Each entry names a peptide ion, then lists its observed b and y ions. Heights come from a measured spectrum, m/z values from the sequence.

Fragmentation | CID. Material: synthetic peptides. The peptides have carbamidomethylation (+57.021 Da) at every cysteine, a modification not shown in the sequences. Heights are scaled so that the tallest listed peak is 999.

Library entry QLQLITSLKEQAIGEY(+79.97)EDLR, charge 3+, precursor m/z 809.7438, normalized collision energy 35
288.203 [80] <y2>
370.208 [10] <b3>
403.230 [10] <y3>
452.676 [10] <y6 2+>
481.187 [60] <y7 2+>
483.293 [30] <b4>
513.321 [10] <b9 2+>
532.273 [40] <y4>
537.729 [80] <y8 2+>
573.247 [20] <y9 2+>
577.843 [70] <b10 2+>
596.377 [50] <b5>
637.277 [30] <y10 2+>
641.872 [30] <b11 2+>
677.390 [100] <b12 2+>
697.424 [50] <b6>
701.798 [30] <y11 2+>
733.932 [70] <b13 2+>
762.443 [80] <b14 2+>
765.845 [160] <y12 2+>
775.302 [999] <y5>
784.456 [70] <b7>
822.387 [40] <y13 2+>
826.965 [30] <b15 2+>
865.904 [100] <y14 2+>
897.540 [40] <b8>
904.345 [60] <y6>
916.427 [280] <y15 2+>
948.479 [30] <b16 2+>
961.366 [659] <y7>
972.969 [110] <y16 2+>
1013.001 [20] <b17 2+>
1025.635 [50] <b9>
1029.511 [150] <y17 2+>
1070.514 [50] <b18 2+>
1074.450 [90] <y8>
1093.541 [150] <y18 2+>
1127.056 [30] <b19 2+>
1145.487 [40] <y9>
1150.083 [40] <y19 2+>
1154.678 [30] <b10>
1282.737 [20] <b11>
1353.774 [30] <b12>

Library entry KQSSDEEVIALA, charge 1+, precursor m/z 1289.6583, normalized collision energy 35
546.252 [40] <b5>
675.294 [30] <b6>
804.337 [60] <b7>
859.441 [10] <y8>
903.405 [190] <b8>
1016.490 [470] <b9>
1087.527 [470] <b10>
1200.611 [999] <b11>

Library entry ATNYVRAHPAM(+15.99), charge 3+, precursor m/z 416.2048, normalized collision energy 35
166.053 [30] <y1>
173.092 [100] <b2>
334.143 [100] <y3>
349.674 [10] <y6 2+>
388.706 [60] <b7 2+>
399.208 [70] <y7 2+>
457.236 [80] <b8 2+>
480.740 [90] <y8 2+>
505.762 [30] <b9 2+>
537.761 [999] <y9 2+>
541.281 [150] <b10 2+>
542.239 [20] <y5>
588.285 [340] <y10 2+>

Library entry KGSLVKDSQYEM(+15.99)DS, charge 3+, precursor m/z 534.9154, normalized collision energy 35
186.124 [10] <b2>
221.077 [70] <y2>
307.205 [20] <b6 2+>
364.719 [40] <b7 2+>
368.112 [50] <y3>
386.240 [50] <b4>
408.235 [30] <b8 2+>
472.264 [300] <b9 2+>
485.308 [150] <b5>
497.155 [70] <y4>
553.796 [130] <b10 2+>
609.253 [50] <y10 2+>
613.403 [20] <b6>
618.317 [260] <b11 2+>
660.218 [130] <y5>
665.795 [30] <y11 2+>
691.835 [999] <b12 2+>
709.311 [40] <y12 2+>
728.430 [190] <b7>
737.822 [20] <y13 2+>
749.348 [579] <b13 2+>
815.462 [10] <b8>

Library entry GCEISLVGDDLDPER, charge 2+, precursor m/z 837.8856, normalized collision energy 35
347.102 [50] <b3>
401.214 [310] <y3>
458.704 [20] <y8 2+>
460.186 [220] <b4>
516.241 [140] <y4>
547.218 [40] <b5>
564.780 [30] <y10 2+>
608.296 [30] <y11 2+>
629.325 [90] <y5>
660.302 [120] <b6>
664.838 [20] <y12 2+>
729.360 [30] <y13 2+>
744.352 [120] <y6>
759.371 [310] <b7>
809.375 [240] <y14 2+>
816.392 [180] <b8>
859.379 [130] <y7>
916.401 [999] <y8>
931.419 [50] <b9>
1015.469 [400] <y9>
1046.446 [40] <b10>
1128.553 [120] <y10>
1159.530 [110] <b11>
1215.585 [240] <y11>
1274.557 [240] <b12>
1328.669 [40] <y12>
1457.712 [10] <y13>
1500.652 [30] <b14>

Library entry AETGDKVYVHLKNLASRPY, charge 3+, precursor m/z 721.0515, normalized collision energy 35
279.134 [83] <y2>
435.235 [42] <y3>
474.183 [42] <b5>
474.767 [104] <y8 2+>
522.267 [125] <y4>
531.309 [146] <y9 2+>
550.772 [270] <b10 2+>
593.304 [395] <y5>
599.838 [104] <y10 2+>
602.278 [42] <b6>
607.314 [270] <b11 2+>
649.372 [187] <y11 2+>
671.362 [354] <b12 2+>
701.346 [83] <b7>
706.388 [229] <y6>
730.904 [125] <y12 2+>
780.438 [291] <y13 2+>
784.925 [270] <b14 2+>
820.431 [999] <y7>
844.486 [375] <y14 2+>
864.410 [83] <b8>
901.999 [83] <y15 2+>
930.510 [270] <y16 2+>
942.010 [250] <b17 2+>
948.526 [416] <y8>
963.478 [229] <b9>
981.034 [562] <y17 2+>
1061.610 [125] <y9>
1100.537 [146] <b10>
1198.669 [42] <y10>
1213.621 [83] <b11>

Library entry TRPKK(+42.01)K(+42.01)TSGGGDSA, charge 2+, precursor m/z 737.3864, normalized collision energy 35
258.156 [90] <b2>
463.178 [30] <y6>
483.304 [60] <b4>
534.812 [10] <b9 2+>
550.210 [50] <y7>
563.322 [30] <b10 2+>
591.833 [40] <b11 2+>
608.812 [30] <y12 2+>
649.347 [999] <b12 2+>
651.258 [80] <y8>
653.409 [110] <b5>
686.863 [10] <y13 2+>
692.863 [150] <b13 2+>
821.364 [50] <y9>
823.515 [140] <b6>
924.562 [80] <b7>
991.469 [40] <y10>
1011.595 [50] <b8>
1068.616 [40] <b9>
1125.637 [10] <b10>
1216.617 [200] <y12>

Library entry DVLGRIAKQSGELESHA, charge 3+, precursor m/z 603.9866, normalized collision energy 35
215.103 [107] <b2>
227.114 [83] <y2>
314.146 [143] <y3>
327.700 [24] <b6 2+>
328.187 [24] <b3>
343.161 [36] <y6 2+>
363.219 [36] <b7 2+>
371.672 [48] <y7 2+>
385.208 [36] <b4>
415.188 [24] <y8 2+>
427.266 [36] <b8 2+>
443.188 [71] <y4>
479.217 [83] <y9 2+>
491.296 [285] <b9 2+>
534.812 [107] <b10 2+>
541.309 [131] <b5>
543.265 [71] <y10 2+>
556.273 [214] <y5>
563.322 [95] <b11 2+>
578.783 [107] <y11 2+>
627.844 [71] <b12 2+>
635.325 [24] <y12 2+>
654.393 [119] <b6>
684.386 [119] <b13 2+>
685.315 [131] <y6>
713.376 [59] <y13 2+>
725.430 [345] <b7>
741.887 [309] <y14 2+>
742.337 [500] <y7>
748.907 [190] <b14 2+>
792.423 [309] <b15 2+>
798.429 [999] <y15 2+>
829.369 [333] <y8>
847.963 [36] <y16 2+>
853.525 [405] <b8>
860.952 [143] <b16 2+>
957.427 [48] <y9>
981.584 [24] <b9>
1068.616 [12] <b10>
1085.522 [12] <y10>

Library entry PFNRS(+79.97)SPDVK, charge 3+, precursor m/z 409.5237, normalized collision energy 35
147.113 [60] <y1>
229.634 [30] <y4 2+>
245.128 [40] <b2>
246.181 [539] <y2>
258.140 [10] <b4 2+>
341.639 [10] <b5 2+>
359.171 [10] <b3>
361.208 [60] <y3>
385.155 [50] <b6 2+>
433.681 [240] <b7 2+>
434.700 [20] <y7 2+>
458.261 [80] <y4>
491.721 [999] <y8 2+>
515.273 [30] <b4>
540.729 [30] <b9 2+>
565.255 [80] <y9 2+>
769.303 [10] <b6>

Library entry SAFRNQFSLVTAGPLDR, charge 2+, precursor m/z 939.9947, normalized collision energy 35
462.246 [60] <b4>
500.283 [60] <y4>
514.790 [10] <y10 2+>
557.304 [140] <y5>
576.289 [50] <b5>
628.341 [120] <y6>
704.347 [50] <b6>
729.389 [270] <y7>
787.426 [50] <y14 2+>
828.457 [160] <y8>
851.416 [70] <b7>
852.939 [30] <b16 2+>
860.960 [60] <y15 2+>
896.479 [30] <y16 2+>
1028.573 [240] <y10>
1051.532 [110] <b9>
1150.600 [260] <b10>
1175.642 [220] <y11>
1251.648 [110] <b11>
1303.700 [110] <y12>
1322.685 [230] <b12>
1379.707 [190] <b13>
1417.743 [250] <y13>
1589.844 [30] <b15>
1704.870 [999] <b16>

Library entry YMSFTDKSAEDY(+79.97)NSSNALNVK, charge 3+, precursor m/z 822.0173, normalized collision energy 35
246.181 [80] <y2>
295.111 [250] <b2>
360.224 [370] <y3>
382.143 [110] <b3>
416.730 [40] <y8 2+>
437.194 [20] <b7 2+>
473.308 [460] <y4>
480.710 [20] <b8 2+>
529.212 [40] <b4>
544.345 [330] <y5>
580.750 [60] <b10 2+>
595.266 [50] <y10 2+>
630.259 [110] <b5>
638.264 [170] <b11 2+>
652.780 [100] <y11 2+>
658.388 [460] <y6>
717.301 [210] <y12 2+>
745.286 [10] <b6>
745.420 [999] <y7>
752.819 [100] <y13 2+>
759.778 [190] <b12 2+>
796.335 [160] <y14 2+>
832.452 [529] <y8>
860.316 [320] <b14 2+>
873.381 [120] <b7>
903.832 [60] <b15 2+>
917.896 [280] <y16 2+>
946.495 [390] <y9>
960.413 [250] <b8>
968.420 [230] <y17 2+>
1031.450 [210] <b9>
1041.954 [579] <y18 2+>
1052.914 [350] <b18 2+>
1109.935 [330] <b19 2+>
1150.991 [400] <y20 2+>
1159.470 [519] <b20 2+>
1160.493 [629] <b10>
1189.525 [130] <y10>
1275.520 [80] <b11>
1304.552 [60] <y11>
1433.594 [20] <y12>
1504.632 [20] <y13>
1518.549 [50] <b12>
1591.664 [10] <y14>
1632.592 [20] <b13>

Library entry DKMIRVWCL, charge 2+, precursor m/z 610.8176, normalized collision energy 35
244.129 [130] <b2>
292.133 [360] <y2>
375.170 [210] <b3>
465.255 [90] <b7 2+>
478.212 [170] <y3>
488.254 [280] <b4>
489.257 [100] <y7 2+>
545.270 [729] <b8 2+>
553.304 [849] <y8 2+>
577.280 [50] <y4>
644.355 [260] <b5>
733.381 [549] <y5>
743.423 [390] <b6>
846.465 [829] <y6>
929.503 [639] <b7>
977.506 [999] <y7>
1089.533 [20] <b8>

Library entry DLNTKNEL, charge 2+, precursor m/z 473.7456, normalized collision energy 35
229.118 [440] <b2>
261.145 [20] <y2>
343.161 [120] <b3>
359.690 [80] <y6 2+>
375.187 [50] <y3>
408.198 [350] <b7 2+>
416.232 [60] <y7 2+>
444.209 [110] <b4>
503.282 [160] <y4>
572.304 [50] <b5>
604.330 [300] <y5>
686.347 [80] <b6>
718.373 [999] <y6>
815.389 [529] <b7>